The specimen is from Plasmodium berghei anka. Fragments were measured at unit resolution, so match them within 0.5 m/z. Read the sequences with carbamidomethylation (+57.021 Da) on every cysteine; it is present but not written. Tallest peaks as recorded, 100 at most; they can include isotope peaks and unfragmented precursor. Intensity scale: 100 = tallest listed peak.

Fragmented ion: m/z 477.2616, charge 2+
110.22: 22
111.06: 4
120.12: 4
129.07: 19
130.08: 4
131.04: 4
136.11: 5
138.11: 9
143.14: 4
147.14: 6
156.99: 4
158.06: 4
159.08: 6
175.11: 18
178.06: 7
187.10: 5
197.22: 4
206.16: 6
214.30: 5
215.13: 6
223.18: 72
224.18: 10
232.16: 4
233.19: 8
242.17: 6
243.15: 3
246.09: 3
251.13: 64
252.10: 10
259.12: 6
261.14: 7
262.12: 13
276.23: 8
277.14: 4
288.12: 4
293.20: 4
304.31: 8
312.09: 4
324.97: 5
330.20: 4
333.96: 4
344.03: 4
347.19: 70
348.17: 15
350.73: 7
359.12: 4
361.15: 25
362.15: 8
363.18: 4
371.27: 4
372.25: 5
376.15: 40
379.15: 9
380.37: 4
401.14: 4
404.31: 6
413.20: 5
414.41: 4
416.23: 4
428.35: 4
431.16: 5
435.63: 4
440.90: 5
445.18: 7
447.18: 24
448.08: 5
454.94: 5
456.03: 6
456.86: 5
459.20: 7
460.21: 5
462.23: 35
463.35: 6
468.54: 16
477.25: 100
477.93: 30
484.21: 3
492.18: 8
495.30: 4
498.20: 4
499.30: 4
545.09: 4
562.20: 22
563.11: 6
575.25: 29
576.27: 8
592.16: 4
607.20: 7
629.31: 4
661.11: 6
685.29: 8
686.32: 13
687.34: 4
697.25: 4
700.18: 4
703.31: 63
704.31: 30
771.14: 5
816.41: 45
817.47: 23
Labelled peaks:
* 175.11 = y1+ +R
* 276.23 = y2+ +T
* 347.19 = y3+ +A
* 462.23 = y4+ +N(deam)
* 575.25 = y5+ +L
* 703.31 = y6+ +Q
* 816.41 = y7+ +L
* 251.13 = b2+ +HL
* 379.15 = b3+ +Q
* 492.18 = b4+ +L
* 607.20 = b5+ +N(deam)
* 304.31 = b5++
* 158.06 = y1-NH3+
* 259.12 = y2-NH3+
* 330.20 = y3-NH3+
* 445.18 = y4-NH3+
* 686.32 = y6-NH3+
* 233.19 = b2-H2O+
* 361.15 = b3-H2O+
* 223.18 = a2+
* 463.35 = y4+ iso1
* 576.27 = y5+ iso1
* 687.34 = y6-NH3+ iso1
* 704.31 = y6+ iso1
* 817.47 = y7+ iso1
Candidate peptides:
1. HLQLN(deam)ATR - 0.99
PTMs: deamidation on N5; Chemical formula: C40H68N14O13; Error: -0.4 ppm; Bond coverage: 7 of 7; Order not shown by the fragments: none